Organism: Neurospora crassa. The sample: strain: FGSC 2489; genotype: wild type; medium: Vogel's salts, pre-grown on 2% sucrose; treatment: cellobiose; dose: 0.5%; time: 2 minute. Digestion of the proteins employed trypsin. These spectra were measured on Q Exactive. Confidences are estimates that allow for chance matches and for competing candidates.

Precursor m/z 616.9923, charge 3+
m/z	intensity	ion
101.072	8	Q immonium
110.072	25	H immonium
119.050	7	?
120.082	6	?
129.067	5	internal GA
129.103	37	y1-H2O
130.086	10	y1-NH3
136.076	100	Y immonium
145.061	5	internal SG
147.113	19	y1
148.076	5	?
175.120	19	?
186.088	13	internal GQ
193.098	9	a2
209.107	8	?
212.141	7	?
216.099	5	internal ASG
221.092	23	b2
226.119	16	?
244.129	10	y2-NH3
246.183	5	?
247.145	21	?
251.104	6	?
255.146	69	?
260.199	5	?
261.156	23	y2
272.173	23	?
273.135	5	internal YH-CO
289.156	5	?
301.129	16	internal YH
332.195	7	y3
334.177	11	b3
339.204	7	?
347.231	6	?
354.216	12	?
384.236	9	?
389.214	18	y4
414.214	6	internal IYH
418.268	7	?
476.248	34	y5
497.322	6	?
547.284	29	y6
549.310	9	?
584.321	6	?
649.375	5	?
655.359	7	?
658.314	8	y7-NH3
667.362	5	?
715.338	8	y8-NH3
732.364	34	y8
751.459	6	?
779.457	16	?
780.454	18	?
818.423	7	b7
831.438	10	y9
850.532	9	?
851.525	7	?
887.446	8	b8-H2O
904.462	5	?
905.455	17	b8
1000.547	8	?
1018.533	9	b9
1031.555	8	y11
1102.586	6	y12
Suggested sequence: YGLIYHASLVGQASGANK
Probability: 99%
PTMs: none
Formula: C83H129N23O25
Mass error: +1.1 ppm
Share of listed intensity explained: 60%
Cleavages seen: 13 of 17
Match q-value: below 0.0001
From protein: Nucleolar protein 58 (nop-58, Q8X066)
Species: Neurospora crassa
Precursor neutral mass: 1847.955 Da
Residues whose order the peaks leave open: Y1-G2, I4-H6, G11-Q12